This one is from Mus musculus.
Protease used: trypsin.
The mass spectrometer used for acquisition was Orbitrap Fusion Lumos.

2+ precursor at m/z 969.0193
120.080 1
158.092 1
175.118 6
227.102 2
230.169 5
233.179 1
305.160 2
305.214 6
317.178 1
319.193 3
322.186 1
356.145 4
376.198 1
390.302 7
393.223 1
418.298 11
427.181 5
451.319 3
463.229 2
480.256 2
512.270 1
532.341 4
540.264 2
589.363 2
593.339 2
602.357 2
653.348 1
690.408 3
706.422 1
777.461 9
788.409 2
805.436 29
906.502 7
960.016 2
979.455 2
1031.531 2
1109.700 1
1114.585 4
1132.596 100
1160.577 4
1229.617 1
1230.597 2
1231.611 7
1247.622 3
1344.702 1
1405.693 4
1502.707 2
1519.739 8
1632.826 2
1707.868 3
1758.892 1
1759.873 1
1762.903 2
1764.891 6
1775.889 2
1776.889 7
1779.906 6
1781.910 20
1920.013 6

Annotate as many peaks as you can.
| m/z | ion |
|---|---|
| 1132.60 | y_10 |
| 805.44 | b_5 |
| 418.30 | b_1 |
| 777.46 | y_7 |
| 1519.74 | y_14 |
| 390.30 | a_1 |
| 1231.61 | b_9 |
| 906.50 | y_8 |
| 175.12 | y_1 |
| 305.21 | tag ion |
| 427.18 | int(PEEA) |
| 532.34 | b_2 |
| 1405.69 | y_13 |
| 356.15 | int(PEE) |
| 1114.59 | y_10-H2O |
| 1160.58 | b_8 |
| 1247.62 | y_11 |
| 690.41 | b_4 |
| 480.26 | y_4 |
| 227.10 | int(PE) |
| 540.26 | int(PEEAI) |
| 960.02 | precursor-H2O++ |
| 589.36 | b_3 |
| 593.34 | y_5 |
| 788.41 | b_5-NH3 |
| 1031.53 | b_7 |
| 305.16 | y_2-NH3 |
| 1502.71 | y_14-NH3 |
| 463.23 | y_4-NH3 |
| 1230.60 | y_11-NH3 |
| 1762.90 | b_14 |
| 120.08 | imm(F) |
| 393.22 | y_3 |
| 706.42 | y_6 |
| 322.19 | y_2 |
| 1344.70 | b_10 |
| 158.09 | y_1-NH3 |
| 376.20 | y_3-NH3 |
| 653.35 | int(PEEAIL) |
| 1229.62 | y_11-H2O |

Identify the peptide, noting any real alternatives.
  [TMTpro]-LNGTDPEEAILSAFR: almost certain, 99%